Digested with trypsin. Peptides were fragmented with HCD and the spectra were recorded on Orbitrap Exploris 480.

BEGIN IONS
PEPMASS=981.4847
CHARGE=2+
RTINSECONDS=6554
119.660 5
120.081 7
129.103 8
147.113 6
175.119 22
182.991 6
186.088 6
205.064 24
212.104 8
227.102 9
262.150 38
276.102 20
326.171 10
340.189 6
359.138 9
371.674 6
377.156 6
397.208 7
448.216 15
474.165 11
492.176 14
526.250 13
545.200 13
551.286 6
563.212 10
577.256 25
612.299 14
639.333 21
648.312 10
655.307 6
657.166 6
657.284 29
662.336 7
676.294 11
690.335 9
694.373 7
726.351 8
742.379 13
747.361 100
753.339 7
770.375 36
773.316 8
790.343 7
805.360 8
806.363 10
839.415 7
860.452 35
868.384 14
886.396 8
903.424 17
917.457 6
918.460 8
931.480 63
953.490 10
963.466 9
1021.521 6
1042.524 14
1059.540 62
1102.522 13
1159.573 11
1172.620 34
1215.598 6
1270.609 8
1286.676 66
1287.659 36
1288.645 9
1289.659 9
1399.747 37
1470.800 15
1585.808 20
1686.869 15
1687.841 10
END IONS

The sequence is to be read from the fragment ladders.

Precursor (2+) at m/z 981.4847: neutral mass 1960.955 Da.

y ions, from the C-terminus, starting at water plus a proton (19.018):
y1 175.119: +156.101 = R
y2 262.150: +87.031 = S
y(n) 448.216: +186.066 = a gap (could be W, or A + D, or E + G, in either order)
y(n) 577.256: +129.040 = E
y(n) 690.335: +113.079 = L/I
y(n) 747.361: +57.026 = G
y(n) 860.452: +113.091 = L/I
y(n) 931.480: +71.028 = A
y(n) 1059.540: +128.060 = Q
y(n) 1172.620: +113.080 = L/I
y(n) 1286.676: +114.056 = N
y(n) 1399.747: +113.071 = L/I
y(n) 1470.800: +71.053 = A
y(n) 1686.869: +216.069 = a gap (could be D + T, or E + S, in either order)
Delta mass, final y ion to intact peptide (MH+): 275.09 = a gap (could be M(+15.99) + Q, in either order)

b fragments, read from the N-terminus, starting with one proton (1.007):
b2 205.064: +204.057 = a gap (could be G + M(+15.99), in either order)
b3 276.102: +71.038 = A
b4 377.156: +101.054 = T
b5 492.176: +115.020 = D
b6 563.212: +71.036 = A
b7 676.294: +113.082 = L/I
b8 790.343: +114.049 = N
b9 903.424: +113.081 = L/I
b11 1102.522: +199.098 = a gap (could be A + Q, in either order)
b12 1215.598: +113.076 = L/I

Combined: <gap 204.057>ATDALNLQALGLE<gap 186.066>SR. These steps give only the mass of each gap. L stands for leucine or isoleucine, which have the same mass.

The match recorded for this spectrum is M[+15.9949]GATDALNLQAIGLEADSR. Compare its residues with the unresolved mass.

M[+15.9949]G accounts for the 204.057 gap (calc. 204.057).
AD accounts for the 186.066 gap (calc. 186.064).
The whole peptide comes to 1960.952 Da, against 1960.955 measured.

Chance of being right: 99%
Peak identities: y1 at 175.12, y2 at 262.15, y4 at 448.22, y5 at 577.26, y6 at 690.34, y7 at 747.36, y8 at 860.45, y9 at 931.48, y10 at 1059.54, y11 at 1172.62, y12 at 1286.68, y13 at 1399.75, y14 at 1470.80, y16 at 1686.87, b2 at 205.06, b3 at 276.10, b4 at 377.16, b5 at 492.18, b6 at 563.21, b7 at 676.29, b8 at 790.34, b9 at 903.42, b11 at 1102.52, b12 at 1215.60, b16 at 1585.81, y10-17 at 1042.52, b3-64 at 212.10, b4-18 at 359.14, b5-18 at 474.17, b6-18 at 545.20, b7-64 at 612.30, b8-17 at 773.32, b9-17 at 886.40